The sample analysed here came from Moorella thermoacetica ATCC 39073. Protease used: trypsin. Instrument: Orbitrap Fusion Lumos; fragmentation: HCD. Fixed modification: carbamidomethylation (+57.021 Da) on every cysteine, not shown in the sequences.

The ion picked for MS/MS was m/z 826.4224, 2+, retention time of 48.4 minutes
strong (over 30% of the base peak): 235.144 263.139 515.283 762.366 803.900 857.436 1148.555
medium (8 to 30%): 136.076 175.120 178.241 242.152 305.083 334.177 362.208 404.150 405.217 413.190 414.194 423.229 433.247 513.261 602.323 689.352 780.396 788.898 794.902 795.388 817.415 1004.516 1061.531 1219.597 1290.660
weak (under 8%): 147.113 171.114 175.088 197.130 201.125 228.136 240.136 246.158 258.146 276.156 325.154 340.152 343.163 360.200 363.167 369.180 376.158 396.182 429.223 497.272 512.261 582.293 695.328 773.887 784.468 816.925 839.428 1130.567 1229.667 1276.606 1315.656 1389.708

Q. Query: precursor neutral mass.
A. Using (m/z − 1.00728) × 2, the mass is 1650.830 Da.

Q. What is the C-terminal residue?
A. Lysine [K].

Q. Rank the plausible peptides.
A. {"VYVAASGFPASSPAAEK": "99%"}

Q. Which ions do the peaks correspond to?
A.
- 857.436: y9
- 263.139: b2
- 515.283: y5
- 235.144: a2
- 1148.555: y12
- 1061.531: y11
- 1219.597: y13
- 136.076: imm Y
- 362.208: b3
- 334.177: int. YVA
- 602.323: y6
- 1004.516: y10
- 817.415: p-H2O^2
- 689.352: y7
- 405.217: int. YVAA
- 433.247: b4
- 242.152: int. VAA
- 1389.708: y15
- 258.146: y2-H2O
- 369.180: int. PAAE
- 171.114: int. VA
- 276.156: y2
- 343.163: int. PASS
- 839.428: y9-H2O
- 497.272: y5-H2O
- 363.167: int. ASGF
- 429.223: y9^2
- 240.136: int. PAA
- 1130.567: y12-H2O
- 147.113: y1

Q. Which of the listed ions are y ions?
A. y1, y2, y5, y6, y7, y9, y10, y11, y12, y13 and y15.

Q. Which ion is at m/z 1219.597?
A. The peak at m/z 1219.597 belongs to y13, i.e. the last 13 residues (ASGFPASSPAAEK), charge 1+.

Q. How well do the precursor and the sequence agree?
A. The mass error is +3.0 ppm, as the calculated m/z is 826.4199.

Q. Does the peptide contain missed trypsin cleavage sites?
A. The peptide contains none.